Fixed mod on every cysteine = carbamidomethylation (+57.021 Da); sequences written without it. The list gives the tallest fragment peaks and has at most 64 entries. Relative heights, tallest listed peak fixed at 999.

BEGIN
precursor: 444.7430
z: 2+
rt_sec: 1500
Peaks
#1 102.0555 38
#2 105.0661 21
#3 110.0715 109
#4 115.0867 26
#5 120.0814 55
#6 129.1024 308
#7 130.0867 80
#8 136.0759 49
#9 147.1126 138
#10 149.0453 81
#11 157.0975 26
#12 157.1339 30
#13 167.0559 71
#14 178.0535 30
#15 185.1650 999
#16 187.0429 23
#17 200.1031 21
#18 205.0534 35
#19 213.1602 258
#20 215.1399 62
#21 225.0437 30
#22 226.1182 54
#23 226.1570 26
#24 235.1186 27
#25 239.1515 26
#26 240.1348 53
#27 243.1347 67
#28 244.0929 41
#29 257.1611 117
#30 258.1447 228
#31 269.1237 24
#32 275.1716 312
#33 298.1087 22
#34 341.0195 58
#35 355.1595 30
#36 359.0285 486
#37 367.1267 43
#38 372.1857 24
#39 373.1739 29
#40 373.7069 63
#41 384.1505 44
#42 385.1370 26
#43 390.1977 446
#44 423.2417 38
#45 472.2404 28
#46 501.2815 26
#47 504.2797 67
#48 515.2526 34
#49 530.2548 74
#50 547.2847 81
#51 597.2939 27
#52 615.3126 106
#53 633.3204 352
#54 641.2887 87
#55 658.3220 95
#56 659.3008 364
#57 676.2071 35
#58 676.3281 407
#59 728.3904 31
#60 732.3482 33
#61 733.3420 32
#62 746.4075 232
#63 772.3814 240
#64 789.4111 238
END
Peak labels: 147.1126 -> y_1 | 275.1716 -> y_2 | 390.1977 -> y_3 | 547.2847 -> y_4 | 676.3281 -> y_5 | 789.4111 -> y_6 | 213.1602 -> b_2 | 129.1024 -> y_1-H2O | 130.0867 -> y_1-NH3 | 257.1611 -> y_2-H2O | 258.1447 -> y_2-NH3 | 372.1857 -> y_3-H2O | 373.1739 -> y_3-NH3 | 530.2548 -> y_4-NH3 | 658.3220 -> y_5-H2O | 659.3008 -> y_5-NH3 | 772.3814 -> y_6-NH3 | 597.2939 -> b_5-NH3 | 185.1650 -> a_2 | 215.1399 -> internal LE-CO | 243.1347 -> internal LE | 244.0929 -> internal DQ | 102.0555 -> imm. E
Assignment: VLER(cit)DQK
Chance of being right: 0.90
Next best: none
Calculated mass: 887.4712 Da; Precursor error: +0.2 ppm; Bond coverage: 6 of 6; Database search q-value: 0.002; Order not fixed by the main ion series: none

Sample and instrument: Digestion of the proteins employed trypsin. The spectra come from Q Exactive, and fragmentation was by HCD.